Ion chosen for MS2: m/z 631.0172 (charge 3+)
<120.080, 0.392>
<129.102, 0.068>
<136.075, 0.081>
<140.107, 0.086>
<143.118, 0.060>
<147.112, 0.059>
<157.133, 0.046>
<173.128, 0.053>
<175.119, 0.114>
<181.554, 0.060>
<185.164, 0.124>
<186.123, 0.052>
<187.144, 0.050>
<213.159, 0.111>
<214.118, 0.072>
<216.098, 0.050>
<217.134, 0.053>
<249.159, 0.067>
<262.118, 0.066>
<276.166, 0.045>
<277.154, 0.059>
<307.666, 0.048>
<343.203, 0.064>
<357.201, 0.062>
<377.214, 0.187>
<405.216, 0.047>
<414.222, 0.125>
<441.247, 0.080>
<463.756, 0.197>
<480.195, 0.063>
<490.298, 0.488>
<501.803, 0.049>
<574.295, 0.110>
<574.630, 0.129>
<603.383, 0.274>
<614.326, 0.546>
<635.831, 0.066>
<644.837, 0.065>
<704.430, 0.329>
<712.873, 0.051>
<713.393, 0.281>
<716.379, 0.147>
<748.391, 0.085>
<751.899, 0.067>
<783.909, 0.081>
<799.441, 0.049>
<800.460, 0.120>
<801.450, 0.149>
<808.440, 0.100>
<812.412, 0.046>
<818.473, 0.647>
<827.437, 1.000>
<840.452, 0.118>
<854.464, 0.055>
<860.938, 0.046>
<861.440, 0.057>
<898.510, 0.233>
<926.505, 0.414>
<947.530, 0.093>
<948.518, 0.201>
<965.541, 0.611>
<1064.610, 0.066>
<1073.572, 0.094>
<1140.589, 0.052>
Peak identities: immonium F 120.080; y1 175.119; int. VN-28 186.123; int. VN 214.118; int. NT 216.098; int. FN 262.118; y2 276.166; b5^2+ 307.666; b6^2+ 357.201; y3 377.214; b7-18^2+ 405.216; b7^2+ 414.222; b8^2+ 463.756; y4 490.298; y5 603.383; b5 614.326; b11-18^2+ 635.831; b11^2+ 644.837; y6 704.430; b6 713.393; b14-18^2+ 799.441; y7-18 800.460; y7-17 801.450; b14^2+ 808.440; y7 818.473; b7 827.437; a8 898.510; b8 926.505; y8-18 947.530; y8-17 948.518; y8 965.541; y9 1064.610; b9 1073.572
First choice: RK[+56.0262]GTDVNVFNTILTTR
Reliability: 90%
Modifications: propionylation on K2 | Elemental formula: C82H139N25O26 | Calculated monoisotopic mass: 1890.0323 Da | Share of listed intensity explained: 76% | Bond coverage: 11 of 15 | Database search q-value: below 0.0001 | Organism: Homo sapiens | Residues whose order the peaks leave open: R1-D5

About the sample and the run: The study's record names Escherichia coli and Homo sapiens. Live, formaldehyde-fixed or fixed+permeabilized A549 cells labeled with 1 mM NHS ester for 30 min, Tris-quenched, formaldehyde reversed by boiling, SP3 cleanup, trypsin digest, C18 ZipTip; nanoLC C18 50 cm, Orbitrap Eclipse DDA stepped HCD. The sample: strain: A549; material: cells; treatment: 4% formaldehyde fixation; dose: 1 mM labeling reagent; time: 30 min labeling; medium: Ham's F-12K with 10% FBS. Proteins were digested with trypsin. Instrument = Orbitrap Eclipse; fragmentation = HCD.